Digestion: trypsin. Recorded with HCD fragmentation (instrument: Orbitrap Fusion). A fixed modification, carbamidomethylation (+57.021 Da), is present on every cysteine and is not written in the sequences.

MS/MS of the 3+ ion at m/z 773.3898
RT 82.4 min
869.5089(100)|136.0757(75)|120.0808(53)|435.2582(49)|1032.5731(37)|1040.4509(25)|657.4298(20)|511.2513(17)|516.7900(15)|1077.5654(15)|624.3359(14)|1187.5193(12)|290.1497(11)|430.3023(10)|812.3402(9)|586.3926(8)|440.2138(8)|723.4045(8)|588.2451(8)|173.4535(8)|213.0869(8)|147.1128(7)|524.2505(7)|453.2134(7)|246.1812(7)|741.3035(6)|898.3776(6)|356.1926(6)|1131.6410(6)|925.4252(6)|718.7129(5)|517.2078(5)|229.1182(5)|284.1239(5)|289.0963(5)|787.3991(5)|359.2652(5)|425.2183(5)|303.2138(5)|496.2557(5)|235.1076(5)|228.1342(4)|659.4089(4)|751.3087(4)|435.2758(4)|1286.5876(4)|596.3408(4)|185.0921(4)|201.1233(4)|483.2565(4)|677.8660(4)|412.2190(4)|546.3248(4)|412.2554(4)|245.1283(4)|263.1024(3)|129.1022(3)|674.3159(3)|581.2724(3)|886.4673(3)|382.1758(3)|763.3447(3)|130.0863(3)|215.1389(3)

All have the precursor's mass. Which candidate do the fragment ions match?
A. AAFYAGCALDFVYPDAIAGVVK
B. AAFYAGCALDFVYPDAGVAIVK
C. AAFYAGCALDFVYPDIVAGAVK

AAFYAGCALDFVYPDAGVAIVK, labeled B. Counting the matched b and y ions gives 19 for A, 21 for B and 18 for C.

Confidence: 99%
Assigned peaks:
120.0808  immonium F
129.1022  y1-H2O
130.0863  y1-NH3
136.0757  immonium Y
147.1128  y1
185.0921  internal-PD-CO
201.1233  internal-LD-CO
213.0869  internal-PD
228.1342  internal-AGV
229.1182  internal-LD
235.1076  internal-YA
246.1812  y2
263.1024  internal-DF
284.1239  internal-PDA
289.0963  internal-AGC
290.1497  b3
359.2652  y3
382.1758  internal-AFY
425.2183  a4
430.3023  y4
435.2582  y9++
440.2138  internal-PDAGV
453.2134  b4
496.2557  a5
511.2513  internal-PDAGVA
516.7900  y10++
524.2505  b5
581.2724  b6
586.3926  y6
657.4298  y7
741.3035  b7
812.3402  b8
869.5089  y9
925.4252  b9
1032.5731  y10
1040.4509  b10
1131.6410  y11
1187.5193  b11
1286.5876  b12